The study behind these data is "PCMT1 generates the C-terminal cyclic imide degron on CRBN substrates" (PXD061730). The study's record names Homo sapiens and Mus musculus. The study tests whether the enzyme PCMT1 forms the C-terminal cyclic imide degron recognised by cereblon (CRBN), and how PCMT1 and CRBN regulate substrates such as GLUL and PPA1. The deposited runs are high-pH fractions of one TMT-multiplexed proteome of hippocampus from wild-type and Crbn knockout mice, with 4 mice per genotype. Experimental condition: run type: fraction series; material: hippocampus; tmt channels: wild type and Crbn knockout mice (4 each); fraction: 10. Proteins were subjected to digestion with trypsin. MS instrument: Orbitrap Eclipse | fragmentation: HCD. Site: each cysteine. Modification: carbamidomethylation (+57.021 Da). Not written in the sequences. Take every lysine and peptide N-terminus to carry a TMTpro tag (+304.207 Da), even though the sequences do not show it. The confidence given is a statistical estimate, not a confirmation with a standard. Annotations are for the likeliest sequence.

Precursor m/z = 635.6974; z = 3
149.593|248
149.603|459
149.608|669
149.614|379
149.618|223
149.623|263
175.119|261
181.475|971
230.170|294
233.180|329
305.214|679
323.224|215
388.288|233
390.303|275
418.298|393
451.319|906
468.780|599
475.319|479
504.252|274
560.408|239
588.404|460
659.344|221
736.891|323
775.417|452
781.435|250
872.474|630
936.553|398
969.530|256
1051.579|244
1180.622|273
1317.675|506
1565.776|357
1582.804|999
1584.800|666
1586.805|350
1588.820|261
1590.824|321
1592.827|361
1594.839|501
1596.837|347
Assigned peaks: [(451.319, "y1 +K"), (936.553, "y5"), (468.780, "y5^2"), (1051.579, "y6 +D"), (1180.622, "y7 +E"), (1317.675, "y8 +H"), (659.344, "y8^2"), (418.298, "b1 +L"), (475.319, "b2 +G"), (588.404, "b3 +I"), (969.530, "b6 +HED"), (390.303, "a1"), (560.408, "a3"), (305.214, "cleaved tag")]
Sequences that fit:
- LGIHEDSQNRK | 99%
Chemical formula: C69[13C]14H139N21[15N]4O25
Calculated mass: 1904.0725 Da
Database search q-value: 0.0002
Measured neutral mass: 1904.070 Da